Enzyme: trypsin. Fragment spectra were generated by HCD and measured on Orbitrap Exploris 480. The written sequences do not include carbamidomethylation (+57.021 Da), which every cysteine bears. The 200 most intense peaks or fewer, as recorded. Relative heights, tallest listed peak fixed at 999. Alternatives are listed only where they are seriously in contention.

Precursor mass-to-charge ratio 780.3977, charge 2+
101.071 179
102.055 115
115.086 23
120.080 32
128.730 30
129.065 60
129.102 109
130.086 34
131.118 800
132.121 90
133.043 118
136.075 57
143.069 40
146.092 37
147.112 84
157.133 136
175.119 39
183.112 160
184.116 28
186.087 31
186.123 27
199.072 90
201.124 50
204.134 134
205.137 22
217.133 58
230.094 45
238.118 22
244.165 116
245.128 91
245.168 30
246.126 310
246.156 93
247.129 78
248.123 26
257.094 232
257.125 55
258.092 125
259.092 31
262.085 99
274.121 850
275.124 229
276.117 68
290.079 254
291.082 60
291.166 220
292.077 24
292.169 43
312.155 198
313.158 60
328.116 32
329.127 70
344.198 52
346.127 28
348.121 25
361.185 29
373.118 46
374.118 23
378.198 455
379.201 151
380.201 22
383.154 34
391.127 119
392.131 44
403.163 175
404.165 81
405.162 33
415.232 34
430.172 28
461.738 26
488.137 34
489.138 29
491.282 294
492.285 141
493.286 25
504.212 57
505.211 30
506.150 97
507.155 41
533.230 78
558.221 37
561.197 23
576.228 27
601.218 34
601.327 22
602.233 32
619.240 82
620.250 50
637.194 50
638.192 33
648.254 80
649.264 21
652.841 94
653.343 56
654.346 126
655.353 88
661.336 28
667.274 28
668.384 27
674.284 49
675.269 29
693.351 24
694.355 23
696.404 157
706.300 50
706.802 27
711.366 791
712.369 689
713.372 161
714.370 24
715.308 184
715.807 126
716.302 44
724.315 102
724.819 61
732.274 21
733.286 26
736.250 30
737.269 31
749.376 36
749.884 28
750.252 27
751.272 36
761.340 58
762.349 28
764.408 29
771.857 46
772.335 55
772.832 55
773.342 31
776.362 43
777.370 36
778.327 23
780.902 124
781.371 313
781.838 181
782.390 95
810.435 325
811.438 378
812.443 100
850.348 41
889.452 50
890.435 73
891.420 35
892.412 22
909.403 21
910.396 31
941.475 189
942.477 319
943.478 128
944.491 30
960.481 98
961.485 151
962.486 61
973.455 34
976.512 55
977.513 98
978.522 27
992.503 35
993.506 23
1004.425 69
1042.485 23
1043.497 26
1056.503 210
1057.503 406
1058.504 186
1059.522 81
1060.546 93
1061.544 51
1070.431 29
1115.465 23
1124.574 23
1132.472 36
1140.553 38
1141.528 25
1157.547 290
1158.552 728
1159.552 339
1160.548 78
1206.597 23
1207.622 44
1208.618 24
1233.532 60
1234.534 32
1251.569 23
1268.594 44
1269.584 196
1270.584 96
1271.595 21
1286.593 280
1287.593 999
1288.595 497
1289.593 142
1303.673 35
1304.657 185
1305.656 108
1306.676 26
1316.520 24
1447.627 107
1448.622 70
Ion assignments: a2 at 101.071 | F immonium at 120.080 | b2 at 129.065 | y1-H2O at 129.102 | y1-NH3 at 130.086 | C(cam) immonium at 133.043 | y1 at 147.112 | y2 at 244.165 | y2 M+1 at 245.168 | b3 at 257.125 | y6 at 661.336 | y7 at 776.362 | y7 M+1 at 777.370 | y8 at 889.452 | y9-H2O at 942.477 | y9-H2O M+1 at 943.478 | y9 at 960.481 | y12 at 1303.673
Best match: AGQPFVAIDCGSIPK, probability 90%
Modified residues: only the fixed ones | Elemental formula: C69H110N18O21S | Bond coverage: 8 of 14 | Stretches of unproven order: A1-G2, P4-V6, C10-I13
Apparently also in the isolation window: LCETDMVGYLSSGK, charge 2, m/z 780.35; its peaks: y2 at 204.134 | b2 at 274.121 | y3 at 291.166 | y4 at 378.198 | b3 at 403.163 | y5 at 491.282 | b4 at 504.212 | b5 at 619.240 | y6 at 654.346 | y7 at 711.366 | y8 at 810.435 | y9 at 941.475 | y10 at 1056.503 | y11 at 1157.547 | y12 at 1286.593